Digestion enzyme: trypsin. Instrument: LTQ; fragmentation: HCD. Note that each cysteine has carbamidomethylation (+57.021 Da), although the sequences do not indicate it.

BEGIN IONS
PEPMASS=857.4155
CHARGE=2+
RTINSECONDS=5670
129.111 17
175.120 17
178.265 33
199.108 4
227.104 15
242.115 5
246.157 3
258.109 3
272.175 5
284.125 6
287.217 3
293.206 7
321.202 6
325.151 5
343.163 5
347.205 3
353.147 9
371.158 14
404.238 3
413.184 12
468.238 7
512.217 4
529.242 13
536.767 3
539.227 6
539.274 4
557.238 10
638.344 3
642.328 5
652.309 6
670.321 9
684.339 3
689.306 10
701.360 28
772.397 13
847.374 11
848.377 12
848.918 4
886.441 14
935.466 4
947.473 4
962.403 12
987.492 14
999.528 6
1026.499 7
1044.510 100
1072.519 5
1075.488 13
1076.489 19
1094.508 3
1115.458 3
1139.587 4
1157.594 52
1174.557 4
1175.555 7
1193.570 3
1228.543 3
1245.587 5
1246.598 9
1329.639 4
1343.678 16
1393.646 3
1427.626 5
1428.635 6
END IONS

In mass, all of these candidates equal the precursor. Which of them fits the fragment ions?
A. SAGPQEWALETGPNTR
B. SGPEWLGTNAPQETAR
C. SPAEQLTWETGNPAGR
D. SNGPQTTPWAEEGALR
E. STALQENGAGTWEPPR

SGPEWLGTNAPQETAR, option B. Looking at matched b and y ions, we get 1 for A, 14 for B, 2 for C, 1 for D and 3 for E.

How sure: confident, 99%
Fragment assignments: 175.12 = y1, 199.11 = internal PE-28, 227.10 = internal PE, 242.12 = b3, 246.16 = y2, 258.11 = internal QE, 284.13 = internal GPE, 343.16 = a4, 347.21 = y3, 353.15 = b4-18, 371.16 = b4, 413.18 = internal PEW, 529.24 = a5, 539.23 = b5-18, 557.24 = b5, 642.33 = a6, 652.31 = b6-18, 670.32 = b6, 684.34 = y6-17, 701.36 = y6, 772.40 = y7, 886.44 = y8, 987.49 = y9, 1026.50 = y10-18, 1044.51 = y10, 1139.59 = y11-18, 1157.59 = y11, 1343.68 = y12